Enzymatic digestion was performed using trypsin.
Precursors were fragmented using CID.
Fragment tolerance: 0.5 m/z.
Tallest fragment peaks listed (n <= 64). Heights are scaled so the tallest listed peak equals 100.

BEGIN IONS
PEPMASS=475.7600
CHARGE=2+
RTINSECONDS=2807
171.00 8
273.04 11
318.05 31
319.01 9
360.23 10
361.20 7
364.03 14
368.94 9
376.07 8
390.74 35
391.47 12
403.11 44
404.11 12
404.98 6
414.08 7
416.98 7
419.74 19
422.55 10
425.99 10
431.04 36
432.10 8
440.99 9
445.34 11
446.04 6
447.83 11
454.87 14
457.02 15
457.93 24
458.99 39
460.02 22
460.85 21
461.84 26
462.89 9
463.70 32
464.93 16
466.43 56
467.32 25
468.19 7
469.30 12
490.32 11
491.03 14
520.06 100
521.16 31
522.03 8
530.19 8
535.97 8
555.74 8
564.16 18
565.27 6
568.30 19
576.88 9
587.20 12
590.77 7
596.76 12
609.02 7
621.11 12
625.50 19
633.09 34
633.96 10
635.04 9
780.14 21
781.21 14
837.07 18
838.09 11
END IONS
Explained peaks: 364.03 is y_3, 520.06 is y_5, 633.09 is y_6, 780.14 is y_7, 390.74 is y_7++, 837.07 is y_8, 171.00 is b_2, 318.05 is b_3, 431.04 is b_4, 587.20 is b_6, 446.04 is y_4-NH3, 414.08 is b_4-NH3, 466.43 is p-H2O++, 432.10 is b_4 isotope, 521.16 is y_5 isotope, 633.96 is y_6 isotope, 838.09 is y_8 isotope
Peptide: IGFLGVC[+57.0215]GK (0.99)
Mods: carbamidomethylation on C7; Formula: C43H71N11O11S; Calculated monoisotopic mass: 949.5055 Da; Matched intensity: 40%; Backbone bonds with an ion: 5 of 8; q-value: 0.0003; Measured neutral mass: 949.505 Da